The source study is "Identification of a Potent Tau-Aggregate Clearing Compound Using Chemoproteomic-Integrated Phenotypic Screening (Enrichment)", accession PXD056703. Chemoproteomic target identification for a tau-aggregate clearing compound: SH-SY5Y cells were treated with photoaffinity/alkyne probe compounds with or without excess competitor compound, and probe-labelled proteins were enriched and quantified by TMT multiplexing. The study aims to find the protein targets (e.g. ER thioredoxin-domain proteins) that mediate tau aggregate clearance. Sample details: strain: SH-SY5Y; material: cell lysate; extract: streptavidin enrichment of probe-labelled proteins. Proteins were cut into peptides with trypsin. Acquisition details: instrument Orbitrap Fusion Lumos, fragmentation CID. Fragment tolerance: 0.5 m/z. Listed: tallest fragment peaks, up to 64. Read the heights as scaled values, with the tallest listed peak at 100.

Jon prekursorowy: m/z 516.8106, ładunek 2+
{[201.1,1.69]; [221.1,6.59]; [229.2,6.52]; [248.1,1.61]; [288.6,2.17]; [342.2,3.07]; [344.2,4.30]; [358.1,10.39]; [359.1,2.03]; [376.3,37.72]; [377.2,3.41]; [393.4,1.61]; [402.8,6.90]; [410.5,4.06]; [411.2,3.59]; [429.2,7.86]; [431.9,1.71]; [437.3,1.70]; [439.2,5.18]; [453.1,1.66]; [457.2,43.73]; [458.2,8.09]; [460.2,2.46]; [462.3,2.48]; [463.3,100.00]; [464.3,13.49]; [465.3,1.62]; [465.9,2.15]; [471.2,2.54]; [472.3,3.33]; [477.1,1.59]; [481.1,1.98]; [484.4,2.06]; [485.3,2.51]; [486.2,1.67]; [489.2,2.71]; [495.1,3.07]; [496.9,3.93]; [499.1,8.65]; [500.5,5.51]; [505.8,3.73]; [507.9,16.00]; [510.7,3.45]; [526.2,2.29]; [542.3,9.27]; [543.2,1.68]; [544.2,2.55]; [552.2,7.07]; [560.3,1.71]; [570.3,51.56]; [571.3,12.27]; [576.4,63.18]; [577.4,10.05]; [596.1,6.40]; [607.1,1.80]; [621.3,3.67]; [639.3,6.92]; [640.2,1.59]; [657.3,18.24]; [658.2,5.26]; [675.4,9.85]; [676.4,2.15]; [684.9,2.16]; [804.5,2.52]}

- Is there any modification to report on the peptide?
  Yes, the following: a TMT 6/10/11-plex tag on K7.

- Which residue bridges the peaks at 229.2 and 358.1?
  The gap comes to 128.9. The residue that fits is glutamate (E), residue mass 129.0.

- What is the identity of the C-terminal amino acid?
  Lysine [K].

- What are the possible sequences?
  LDEVISK(+229.16)
Chance of being right: 99%

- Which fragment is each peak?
  229.2,b2
358.1,b3
359.1,b3 iso1
376.3,y1
377.2,y1 iso1
429.2,a4
439.2,b4-H2O
457.2,b4
458.2,b4 iso1
460.2,y6²⁺
463.3,y2
464.3,y2 iso1
507.9,prec-H2O²⁺
542.3,a5
552.2,b5-H2O
570.3,b5
571.3,b5 iso1
576.4,y3
577.4,y3 iso1
639.3,b6-H2O
640.2,b6-H2O iso1
657.3,b6
658.2,b6 iso1
675.4,y4
676.4,y4 iso1
804.5,y5